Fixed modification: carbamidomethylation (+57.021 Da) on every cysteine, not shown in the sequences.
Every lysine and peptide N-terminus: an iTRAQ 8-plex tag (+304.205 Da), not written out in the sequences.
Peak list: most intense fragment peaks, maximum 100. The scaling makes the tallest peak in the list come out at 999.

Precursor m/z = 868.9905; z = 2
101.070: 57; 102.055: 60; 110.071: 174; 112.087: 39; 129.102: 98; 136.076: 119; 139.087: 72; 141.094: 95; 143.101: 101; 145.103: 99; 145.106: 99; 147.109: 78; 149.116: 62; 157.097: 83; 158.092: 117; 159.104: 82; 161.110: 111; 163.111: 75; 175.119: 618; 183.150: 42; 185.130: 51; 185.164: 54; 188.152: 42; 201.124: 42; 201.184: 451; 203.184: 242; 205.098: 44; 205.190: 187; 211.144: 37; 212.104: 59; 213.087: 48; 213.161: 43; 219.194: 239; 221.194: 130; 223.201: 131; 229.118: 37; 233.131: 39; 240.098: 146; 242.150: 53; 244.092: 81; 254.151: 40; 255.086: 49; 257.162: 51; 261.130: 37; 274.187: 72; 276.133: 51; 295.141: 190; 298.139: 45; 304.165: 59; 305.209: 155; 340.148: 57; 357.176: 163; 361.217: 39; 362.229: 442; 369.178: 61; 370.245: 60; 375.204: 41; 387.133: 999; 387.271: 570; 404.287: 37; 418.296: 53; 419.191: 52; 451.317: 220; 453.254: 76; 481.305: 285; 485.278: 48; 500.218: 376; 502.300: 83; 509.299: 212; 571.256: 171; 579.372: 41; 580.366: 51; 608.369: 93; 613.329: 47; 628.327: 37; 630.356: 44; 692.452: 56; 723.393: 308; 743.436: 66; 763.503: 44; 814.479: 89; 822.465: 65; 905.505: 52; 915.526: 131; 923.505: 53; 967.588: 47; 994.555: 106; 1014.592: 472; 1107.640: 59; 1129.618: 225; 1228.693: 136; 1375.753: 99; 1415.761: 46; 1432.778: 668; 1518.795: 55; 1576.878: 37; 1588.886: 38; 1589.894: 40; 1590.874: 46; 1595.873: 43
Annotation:
ion	m/z
Q immonium	101.070
R-NH3 immonium	112.087
y1-NH3	158.092
y1	175.119
y2-NH3	257.162
y2	274.187
internal-LQD	357.176
b1	362.229
y3-NH3	370.245
y3	387.271
a2	481.305
y4-NH3	485.278
y4	502.300
b2	509.299
a3	580.366
b3	608.369
y5-NH3	613.329
y5	630.356
b4	723.393
y6	743.436
y7	814.479
b5	822.465
b6-H2O	905.505
y8	915.526
b6	923.505
b7	994.555
y9	1014.592
b8	1107.640
y10	1129.618
y11	1228.693
y12	1375.753
Match: GFVDVTALQDLVR
Posterior probability: 99%
Competing matches: none
Monoisotopic mass: 1735.9775 Da | Intensity explained: 39% | Cleavages seen: 12 of 12 | Protein's organism: Phaeodactylum tricornutum | Residues the ladder does not order: none

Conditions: The biological material was derived from Phaeodactylum tricornutum. The sample: material: cells. Proteolysis was carried out with trypsin. Which instrument? LTQ Orbitrap Velos.